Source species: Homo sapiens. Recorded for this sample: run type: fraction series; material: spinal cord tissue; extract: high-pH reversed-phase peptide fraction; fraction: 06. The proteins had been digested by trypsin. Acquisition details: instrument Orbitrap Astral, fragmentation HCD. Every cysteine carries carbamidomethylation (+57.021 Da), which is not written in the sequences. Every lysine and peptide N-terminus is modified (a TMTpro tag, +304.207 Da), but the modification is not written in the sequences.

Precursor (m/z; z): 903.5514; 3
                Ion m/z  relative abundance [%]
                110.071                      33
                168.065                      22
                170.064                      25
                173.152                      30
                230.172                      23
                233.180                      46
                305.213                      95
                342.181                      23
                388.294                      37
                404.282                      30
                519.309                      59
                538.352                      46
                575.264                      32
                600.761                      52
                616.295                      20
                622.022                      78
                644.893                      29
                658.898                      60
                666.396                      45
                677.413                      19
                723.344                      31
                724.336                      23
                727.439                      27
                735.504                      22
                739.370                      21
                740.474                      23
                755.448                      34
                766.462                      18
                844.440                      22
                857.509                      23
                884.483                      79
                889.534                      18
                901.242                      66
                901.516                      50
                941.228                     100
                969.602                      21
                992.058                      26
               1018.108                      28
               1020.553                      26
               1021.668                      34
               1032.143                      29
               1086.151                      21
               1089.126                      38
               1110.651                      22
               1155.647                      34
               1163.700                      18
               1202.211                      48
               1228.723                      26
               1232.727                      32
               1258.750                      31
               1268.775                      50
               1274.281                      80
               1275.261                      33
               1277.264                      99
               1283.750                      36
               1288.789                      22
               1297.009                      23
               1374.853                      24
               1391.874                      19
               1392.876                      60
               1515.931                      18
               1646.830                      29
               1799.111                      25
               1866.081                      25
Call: VN[Deamidated]HVEKPPKVESK [0.99]
Molecular formula: C98[13C]28H210N22[15N]8O33
Monoisotopic mass: 2707.6379 Da
Backbone bonds with an ion: 6 of 12
From protein: Microtubule-associated protein 1B (MAP1B, P46821)
Species: Homo sapiens
Annotation: {"cleaved tag": 305.213, "b5": 884.483, "y7": 1392.876, "b6^2+": 658.898, "b2": 519.309, "y2": 538.352, "imm. H": 110.071, "b1": 404.282, "y7-18": 1374.853, "b11^2+": 1086.151, "y4": 766.462}